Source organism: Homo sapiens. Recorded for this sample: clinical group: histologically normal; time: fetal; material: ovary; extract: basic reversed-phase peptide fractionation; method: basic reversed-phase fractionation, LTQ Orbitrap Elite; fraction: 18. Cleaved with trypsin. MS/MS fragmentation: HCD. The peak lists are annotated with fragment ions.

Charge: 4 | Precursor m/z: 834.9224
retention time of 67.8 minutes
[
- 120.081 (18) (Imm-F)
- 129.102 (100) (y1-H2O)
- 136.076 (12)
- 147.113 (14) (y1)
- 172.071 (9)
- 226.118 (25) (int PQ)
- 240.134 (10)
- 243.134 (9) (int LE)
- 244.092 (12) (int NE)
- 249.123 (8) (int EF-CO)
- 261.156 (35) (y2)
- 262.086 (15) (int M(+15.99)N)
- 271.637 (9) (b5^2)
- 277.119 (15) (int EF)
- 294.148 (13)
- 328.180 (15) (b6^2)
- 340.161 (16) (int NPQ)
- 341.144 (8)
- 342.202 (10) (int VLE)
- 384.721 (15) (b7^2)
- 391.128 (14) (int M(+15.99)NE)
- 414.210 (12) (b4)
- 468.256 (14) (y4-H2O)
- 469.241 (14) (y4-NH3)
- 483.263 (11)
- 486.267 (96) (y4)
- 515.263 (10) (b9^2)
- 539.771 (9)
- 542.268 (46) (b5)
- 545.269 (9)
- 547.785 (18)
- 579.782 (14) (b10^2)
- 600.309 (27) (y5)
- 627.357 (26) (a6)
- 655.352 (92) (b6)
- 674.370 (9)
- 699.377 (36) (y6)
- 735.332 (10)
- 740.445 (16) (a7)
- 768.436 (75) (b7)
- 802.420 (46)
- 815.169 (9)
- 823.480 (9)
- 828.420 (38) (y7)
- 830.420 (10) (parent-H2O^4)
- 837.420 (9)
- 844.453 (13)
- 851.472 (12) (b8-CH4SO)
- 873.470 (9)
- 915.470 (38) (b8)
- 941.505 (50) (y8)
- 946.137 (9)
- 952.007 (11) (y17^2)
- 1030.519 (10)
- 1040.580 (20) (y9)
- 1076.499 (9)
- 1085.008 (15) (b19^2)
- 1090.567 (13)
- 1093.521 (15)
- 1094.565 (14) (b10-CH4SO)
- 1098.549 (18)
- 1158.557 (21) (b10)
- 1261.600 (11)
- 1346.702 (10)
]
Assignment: RGEAQLLM(+15.99)NEFESAKGDFEKVLEVNPQNK
Assignment confidence: secure, 99%
Mods: oxidation on M8
Elemental formula: C144H230N40O49S
Theoretical neutral mass: 3335.6456 Da
Precursor mass error: +4.5 ppm
Explained intensity: 77%
Bonds covered: 17 of 28
Source protein: Peptidyl-prolyl cis-trans isomerase FKBP5 (FKBP5, Q13451)
Protein positions: 357-385
Precursor neutral mass: 3335.660 Da
Order taken from the database: R1-A4, F11-E12, S13-E19, P26-Q27